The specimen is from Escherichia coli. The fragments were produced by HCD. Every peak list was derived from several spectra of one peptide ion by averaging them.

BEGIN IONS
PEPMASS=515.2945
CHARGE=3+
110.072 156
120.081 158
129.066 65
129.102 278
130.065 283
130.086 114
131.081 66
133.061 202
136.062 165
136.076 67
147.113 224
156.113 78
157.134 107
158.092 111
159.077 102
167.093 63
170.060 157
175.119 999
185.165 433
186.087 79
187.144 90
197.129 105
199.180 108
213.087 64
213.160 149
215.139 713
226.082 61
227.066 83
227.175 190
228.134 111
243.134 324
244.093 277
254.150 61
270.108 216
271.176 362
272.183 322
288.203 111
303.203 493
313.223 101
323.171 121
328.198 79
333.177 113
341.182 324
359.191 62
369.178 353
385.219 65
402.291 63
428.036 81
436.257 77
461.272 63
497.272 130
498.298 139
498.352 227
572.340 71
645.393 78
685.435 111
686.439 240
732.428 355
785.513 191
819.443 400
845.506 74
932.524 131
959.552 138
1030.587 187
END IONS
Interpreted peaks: 147.113 [y1]; 333.177 [y3]; 167.093 [y3^2+]; 461.272 [y4]; 645.393 [y6]; 732.428 [y7]; 845.506 [y8]; 959.552 [y9]; 1030.587 [y10]; 572.340 [y11^2+]; 243.134 [b2]; 129.102 [y1-H2O]; 130.086 [y1-NH3]; 215.139 [a2]; 313.223 [int ALK]
Peptide matches:
1. LESAIANISALKGEK - 0.99
Modifications: none
Formula: C67H118N18O23
Intensity explained: 25%
Cleavages seen: 10 of 14
Stretches of unproven order: L1-E2, S3-A4, A10-L11, G13-E14